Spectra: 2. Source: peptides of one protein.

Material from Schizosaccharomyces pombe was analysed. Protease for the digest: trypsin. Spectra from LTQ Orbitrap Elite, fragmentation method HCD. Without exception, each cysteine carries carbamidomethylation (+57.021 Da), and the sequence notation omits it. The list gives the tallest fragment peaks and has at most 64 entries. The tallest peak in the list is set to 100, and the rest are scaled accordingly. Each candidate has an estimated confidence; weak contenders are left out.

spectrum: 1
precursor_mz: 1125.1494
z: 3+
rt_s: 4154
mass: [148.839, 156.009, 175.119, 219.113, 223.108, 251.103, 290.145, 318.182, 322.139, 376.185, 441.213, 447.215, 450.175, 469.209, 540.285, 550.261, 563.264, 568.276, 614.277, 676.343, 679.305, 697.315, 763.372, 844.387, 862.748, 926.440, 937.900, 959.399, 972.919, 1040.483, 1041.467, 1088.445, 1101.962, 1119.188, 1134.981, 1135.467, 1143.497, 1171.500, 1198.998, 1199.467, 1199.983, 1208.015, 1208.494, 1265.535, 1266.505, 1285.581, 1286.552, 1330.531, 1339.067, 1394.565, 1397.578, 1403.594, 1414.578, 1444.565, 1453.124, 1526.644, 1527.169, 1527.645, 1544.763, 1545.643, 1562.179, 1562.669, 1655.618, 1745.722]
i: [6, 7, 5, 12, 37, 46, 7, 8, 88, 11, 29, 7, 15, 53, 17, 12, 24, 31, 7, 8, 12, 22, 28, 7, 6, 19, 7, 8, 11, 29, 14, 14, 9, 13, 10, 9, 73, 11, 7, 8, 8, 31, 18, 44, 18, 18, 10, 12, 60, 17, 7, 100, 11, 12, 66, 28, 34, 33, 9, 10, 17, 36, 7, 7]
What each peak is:
  175.12 y1 +R
  290.15 y2 +D
  450.18 y3 +C
  563.26 y4 +L
  676.34 y5 +I
  763.37 y6 +S
  926.44 y7 +Y
  1040.48 y8 +N
  1285.58 y10 +NM
  1545.64 y12 +ME
  1745.72 y14 +EA
  972.92 y16++ +AK
  1143.50 y19++ +PED
  1208.02 y20++ +E
  1265.54 y21++ +D
  1339.07 y22++ +F
  1403.59 y23++ +E
  1453.12 y24++ +V
  1526.64 y25++ +F
  1562.18 y26++ +A
  251.10 b2 +SY
  322.14 b3 +A
  469.21 b4 +F
  568.28 b5 +V
  697.32 b6 +E
  844.39 b7 +F
  959.40 b8 +D
  1088.45 b9 +E
  1101.96 b19++
  1397.58 y11-NH3
  1527.65 y12-H2O
  1134.98 y19-NH3++
  1199.00 y20-H2O++
  1330.53 y22-NH3++
  1394.57 y23-H2O++
  550.26 b5-H2O
  679.31 b6-H2O
  223.11 a2
  441.21 a4
  540.29 a5
  219.11 int AF
  318.18 int AFV
  376.19 int FVE
  1562.67 y26++ 13C
Proposed sequence: SYAFVEFDEPEDAKEAMENMNYSILCDR (99%)

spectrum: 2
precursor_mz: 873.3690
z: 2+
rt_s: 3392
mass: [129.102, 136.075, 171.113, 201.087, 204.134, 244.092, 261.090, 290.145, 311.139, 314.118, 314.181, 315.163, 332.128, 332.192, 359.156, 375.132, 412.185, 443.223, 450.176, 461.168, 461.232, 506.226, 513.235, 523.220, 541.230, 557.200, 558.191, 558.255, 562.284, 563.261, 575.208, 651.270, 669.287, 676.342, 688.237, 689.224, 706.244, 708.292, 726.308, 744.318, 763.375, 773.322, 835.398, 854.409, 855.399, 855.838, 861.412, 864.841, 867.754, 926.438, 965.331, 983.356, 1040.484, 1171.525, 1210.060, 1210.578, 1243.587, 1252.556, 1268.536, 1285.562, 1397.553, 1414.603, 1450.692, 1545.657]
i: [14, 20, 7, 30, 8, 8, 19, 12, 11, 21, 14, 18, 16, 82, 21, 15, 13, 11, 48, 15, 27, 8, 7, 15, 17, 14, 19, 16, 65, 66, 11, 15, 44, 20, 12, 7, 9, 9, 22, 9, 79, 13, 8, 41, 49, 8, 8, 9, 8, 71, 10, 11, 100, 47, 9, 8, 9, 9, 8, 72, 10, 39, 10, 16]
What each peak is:
  290.15 y2 +DR
  450.18 y3 +C
  563.26 y4 +L
  676.34 y5 +I
  763.38 y6 +S
  926.44 y7 +Y
  1040.48 y8 +N
  1171.53 y9 +M
  1285.56 y10 +N
  1414.60 y11 +E
  1545.66 y12 +M
  773.32 y12++
  201.09 b2 +EA
  332.13 b3 +M
  461.17 b4 +E
  575.21 b5 +N
  706.24 b6 +M
  983.36 b8 +NY
  1268.54 y10-NH3
  314.12 b3-H2O
  557.20 b5-H2O
  558.19 b5-NH3
  688.24 b6-H2O
  689.22 b6-NH3
  864.84 precursor-NH3++
  244.09 int EN
  261.09 int ME
  375.13 int MEN
  136.08 immonium Y
Proposed sequence: EAMENMNYSILCDR (99%)

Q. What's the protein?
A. Uncharacterized RNA-binding protein C428.12c (SPBC428.12c, O94359).

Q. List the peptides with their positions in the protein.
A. SYAFVEFDEPEDAKEAMENMNYSILCDR (47-74), EAMENMNYSILCDR (61-74).

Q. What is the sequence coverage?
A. Of the 116 residues in the protein, the peptides cover 28, or 24%.